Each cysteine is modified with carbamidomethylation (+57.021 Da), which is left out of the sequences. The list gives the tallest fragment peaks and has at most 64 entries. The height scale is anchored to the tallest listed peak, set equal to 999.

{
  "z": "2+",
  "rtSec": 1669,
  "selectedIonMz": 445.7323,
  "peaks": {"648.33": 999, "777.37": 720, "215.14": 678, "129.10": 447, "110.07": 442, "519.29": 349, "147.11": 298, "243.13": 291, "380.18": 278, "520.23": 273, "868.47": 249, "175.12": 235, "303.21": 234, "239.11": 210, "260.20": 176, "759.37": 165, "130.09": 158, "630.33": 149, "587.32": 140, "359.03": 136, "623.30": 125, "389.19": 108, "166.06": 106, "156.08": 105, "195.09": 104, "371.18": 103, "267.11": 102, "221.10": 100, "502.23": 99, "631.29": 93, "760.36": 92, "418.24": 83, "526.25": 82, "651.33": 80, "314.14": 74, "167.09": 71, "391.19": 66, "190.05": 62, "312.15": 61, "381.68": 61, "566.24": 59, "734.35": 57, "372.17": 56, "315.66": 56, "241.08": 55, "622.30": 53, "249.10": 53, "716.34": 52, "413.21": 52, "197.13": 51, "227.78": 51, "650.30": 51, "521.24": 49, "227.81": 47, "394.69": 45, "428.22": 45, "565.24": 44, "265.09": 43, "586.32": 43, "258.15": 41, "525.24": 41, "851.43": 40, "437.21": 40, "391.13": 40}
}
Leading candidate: LEETDRK
Estimated probability: 99%
Modifications: none; Monoisotopic mass: 889.4505 Da; Bonds covered: 6 of 6; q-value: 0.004; From protein: Glutamine--tRNA ligase (Qars1, Q8BML9); Protein positions: 196-202; Organism: Mus musculus; Residues whose order the peaks leave open: none
Fragment matches:
- 648.33: y5
- 777.37: y6
- 215.14: a2
- 129.10: y1-H2O
- 519.29: y4
- 147.11: y1
- 243.13: b2
- 380.18: y6-H2O^2+
- 303.21: y2
- 759.37: y6-H2O
- 130.09: y1-NH3
- 389.19: y6^2+
- 418.24: y3
- 372.17: b3
- 315.66: y5-H2O^2+
- 437.21: parent-NH3^2+

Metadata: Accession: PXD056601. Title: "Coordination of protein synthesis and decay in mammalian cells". Species sampled: Mus musculus. Protease for the digest: trypsin. The measurements used Orbitrap Exploris 480 as the mass spectrometer and HCD for fragmentation.